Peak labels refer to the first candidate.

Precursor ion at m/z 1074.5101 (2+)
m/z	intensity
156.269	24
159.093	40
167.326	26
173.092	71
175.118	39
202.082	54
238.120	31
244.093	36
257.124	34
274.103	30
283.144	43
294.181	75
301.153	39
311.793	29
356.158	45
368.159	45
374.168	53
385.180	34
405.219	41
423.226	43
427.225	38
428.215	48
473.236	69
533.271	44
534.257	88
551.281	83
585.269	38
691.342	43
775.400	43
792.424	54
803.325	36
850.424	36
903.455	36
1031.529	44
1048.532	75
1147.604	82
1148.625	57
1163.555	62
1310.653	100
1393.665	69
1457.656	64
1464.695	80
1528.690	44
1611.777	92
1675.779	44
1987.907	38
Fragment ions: 294.18 -> y2, 423.23 -> y3, 551.28 -> y4, 792.42 -> y6, 1048.53 -> y8, 1163.56 -> y9, 1310.65 -> y10, 1457.66 -> y11, 1675.78 -> y13, 173.09 -> b2, 374.17 -> b4, 473.24 -> b5, 691.34 -> b7, 405.22 -> y3-H2O, 533.27 -> y4-H2O, 534.26 -> y4-NH3, 775.40 -> y6-NH3, 903.46 -> y7-NH3, 1031.53 -> y8-NH3, 1611.78 -> y13-CH4SO, 356.16 -> b4-H2O, 202.08 -> internal SN, 244.09 -> internal DQ, 257.12 -> internal QQ, 301.15 -> internal SNV, 385.18 -> internal QQQ
Best match: ATSNVFAM[Oxidation]FDQQQIQEFK
ID confidence: 99%
Could also be: n/a
Modifications: oxidation on M8
Elemental formula: C95H142N24O31S
Precursor error: +2.9 ppm
Matched intensity: 63%
Backbone bonds with an ion: 11 of 17

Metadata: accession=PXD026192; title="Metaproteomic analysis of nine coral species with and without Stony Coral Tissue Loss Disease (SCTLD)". Sample conditions: organism: Pseudodiploria clivosa; material: coral nubbin (tissue with skeleton). The enzyme used for digestion was trypsin. The instrument was Orbitrap Fusion Lumos.